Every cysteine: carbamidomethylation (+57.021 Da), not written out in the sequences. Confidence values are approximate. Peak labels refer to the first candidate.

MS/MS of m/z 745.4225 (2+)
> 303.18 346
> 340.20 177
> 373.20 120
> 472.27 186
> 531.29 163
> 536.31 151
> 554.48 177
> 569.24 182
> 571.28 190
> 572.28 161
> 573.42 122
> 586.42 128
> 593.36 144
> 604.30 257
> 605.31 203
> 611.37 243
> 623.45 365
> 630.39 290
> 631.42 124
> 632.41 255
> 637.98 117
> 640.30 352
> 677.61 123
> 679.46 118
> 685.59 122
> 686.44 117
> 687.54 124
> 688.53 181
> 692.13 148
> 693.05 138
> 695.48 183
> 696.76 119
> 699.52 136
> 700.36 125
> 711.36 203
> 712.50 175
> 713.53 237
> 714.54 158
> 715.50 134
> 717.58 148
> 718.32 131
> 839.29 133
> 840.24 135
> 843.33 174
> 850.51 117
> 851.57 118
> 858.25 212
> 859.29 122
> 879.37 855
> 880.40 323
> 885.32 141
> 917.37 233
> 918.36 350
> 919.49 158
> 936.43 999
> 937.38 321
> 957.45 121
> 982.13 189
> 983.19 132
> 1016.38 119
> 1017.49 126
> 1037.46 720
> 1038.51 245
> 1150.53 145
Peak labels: 569.24 [y5] | 640.30 [y6 +A] | 711.36 [y7 +A] | 879.37 [y9 +PA] | 936.43 [y10 +G] | 1037.46 [y11 +T] | 1150.53 [y12 +L] | 632.41 [y13++ +L] | 340.20 [b3 +LIL] | 554.48 [b5 +LT] | 611.37 [b6 +G] | 850.51 [b9 +PAA] | 623.45 [y13-H2O++] | 536.31 [b5-H2O] | 593.36 [b6-H2O] | 880.40 [y9 13C] | 937.38 [y10 13C] | 1038.51 [y11 13C]
Top hit: LILLTGPAAASYSGR (prob. 99%)
PTMs: none
Molecular formula: C67H112N18O20
Theoretical neutral mass: 1488.8300 Da
Share of listed intensity explained: 44%
Backbone bonds with an ion: 8 of 14
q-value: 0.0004
Taxon: Trypanosoma cruzi
Observed mass: 1488.830 Da
Residues whose order the peaks leave open: P7-A8, S11-R15

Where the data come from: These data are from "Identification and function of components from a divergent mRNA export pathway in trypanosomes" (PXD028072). The sample comes from Trypanosoma cruzi Dm28c. Conditions of this sample: strain: Dm28c; genotype: wild type. The proteins had been digested by trypsin. Instrument of acquisition: LTQ Orbitrap XL ETD. Low-resolution MS/MS; allow 0.5 m/z on fragment masses.